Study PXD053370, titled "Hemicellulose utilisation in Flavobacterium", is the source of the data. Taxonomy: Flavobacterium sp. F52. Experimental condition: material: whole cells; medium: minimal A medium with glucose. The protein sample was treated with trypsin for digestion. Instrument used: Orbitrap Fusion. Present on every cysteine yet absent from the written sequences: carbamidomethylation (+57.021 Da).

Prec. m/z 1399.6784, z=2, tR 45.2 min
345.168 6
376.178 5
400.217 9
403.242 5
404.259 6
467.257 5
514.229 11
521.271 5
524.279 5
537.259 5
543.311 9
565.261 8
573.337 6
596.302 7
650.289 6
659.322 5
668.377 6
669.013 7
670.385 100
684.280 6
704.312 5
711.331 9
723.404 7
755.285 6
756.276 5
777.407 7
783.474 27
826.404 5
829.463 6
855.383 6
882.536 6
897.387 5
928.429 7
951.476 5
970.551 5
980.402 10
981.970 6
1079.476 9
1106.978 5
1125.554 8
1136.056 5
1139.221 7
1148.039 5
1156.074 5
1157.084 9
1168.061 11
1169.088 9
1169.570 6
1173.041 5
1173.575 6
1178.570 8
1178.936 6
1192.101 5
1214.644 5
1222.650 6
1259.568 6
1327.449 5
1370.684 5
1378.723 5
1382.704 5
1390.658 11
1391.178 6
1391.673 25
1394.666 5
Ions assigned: 573.337 -> y6 | 670.385 -> y7 | 783.474 -> y8 | 882.536 -> y9 | 755.285 -> b6 | 980.402 -> b9 | 1079.476 -> b10 | 1390.658 -> precursor-H2O++ | 1391.178 -> precursor-NH3++
Peptide call: EGEYFEGPAVVFEGEFEVIPGLQAGK
Reliability: good
Mods: none
Elemental formula: C130H188N28O41
Theoretical neutral mass: 2797.3487 Da
Error: -2.3 ppm
Intensity explained: 34%
Bonds covered: 7 of 25
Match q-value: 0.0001
Protein match: Dihydroxy-acid dehydratase (ilvD, A0AAC9D341)
Protein positions: 399-424
Precursor neutral mass: 2797.342 Da
Order not fixed by the main ion series: E1-E6, G7-A9, V11-E17, G21-K26